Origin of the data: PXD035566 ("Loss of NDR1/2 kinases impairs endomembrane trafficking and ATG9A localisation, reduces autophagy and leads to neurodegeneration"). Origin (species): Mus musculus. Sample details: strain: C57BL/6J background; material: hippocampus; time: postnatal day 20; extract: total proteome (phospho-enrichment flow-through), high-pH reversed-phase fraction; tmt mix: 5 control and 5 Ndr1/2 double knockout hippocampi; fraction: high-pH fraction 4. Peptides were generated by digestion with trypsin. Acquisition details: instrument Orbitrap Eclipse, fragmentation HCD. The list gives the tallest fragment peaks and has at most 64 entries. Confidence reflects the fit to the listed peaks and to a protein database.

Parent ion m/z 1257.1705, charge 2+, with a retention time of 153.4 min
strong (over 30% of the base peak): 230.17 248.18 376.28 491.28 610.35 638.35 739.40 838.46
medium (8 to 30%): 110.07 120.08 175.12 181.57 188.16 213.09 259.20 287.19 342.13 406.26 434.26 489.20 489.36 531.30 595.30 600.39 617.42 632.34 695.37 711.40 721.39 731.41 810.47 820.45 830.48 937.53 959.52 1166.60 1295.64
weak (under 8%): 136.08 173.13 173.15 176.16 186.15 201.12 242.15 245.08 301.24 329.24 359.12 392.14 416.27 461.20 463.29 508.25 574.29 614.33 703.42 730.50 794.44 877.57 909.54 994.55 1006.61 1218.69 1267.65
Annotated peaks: immonium F at 120.08 | int(TV-CO) at 173.13 | int(TV) at 201.12 | int(PD) at 213.09 | tag ion at 230.17 | int(LQ) at 242.15 | int(DE) at 245.08 | a1 at 259.20 | b1 at 287.19 | int(DEP) at 342.13 | int(GGDE) at 359.12 | y1 at 376.28 | int(DEF) at 392.14 | a2 at 406.26 | b2 at 434.26 | a3 at 463.29 | int(PDEF) at 489.20 | y2 at 489.36 | b3 at 491.28 | y3-NH3 at 600.39 | a4 at 610.35 | y3 at 617.42 | b4 at 638.35 | a5 at 711.40 | b5-H2O at 721.39 | y4 at 730.50 | b5 at 739.40 | a6 at 810.47 | b6-H2O at 820.45 | b6 at 838.46 | y5 at 877.57 | a7 at 909.54 | b7 at 937.53 | b8 at 994.55 | y6 at 1006.61 | b10 at 1166.60 | y8 at 1218.69 | a11 at 1267.65 | b11 at 1295.64
Candidate: [TMT6plex]-GFGFTVVGGDEPDEFLQIK[TMT6plex]
ID confidence: 99%
Mods: a TMT 6/10/11-plex tag on the N-terminus and a TMT 6/10/11-plex tag on K19; Monoisotopic mass: 2512.3255 Da; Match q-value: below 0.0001; Taxon: Mus musculus; Precursor neutral mass: 2512.326 Da; Stretches of unproven order: G9-D10, P12-D13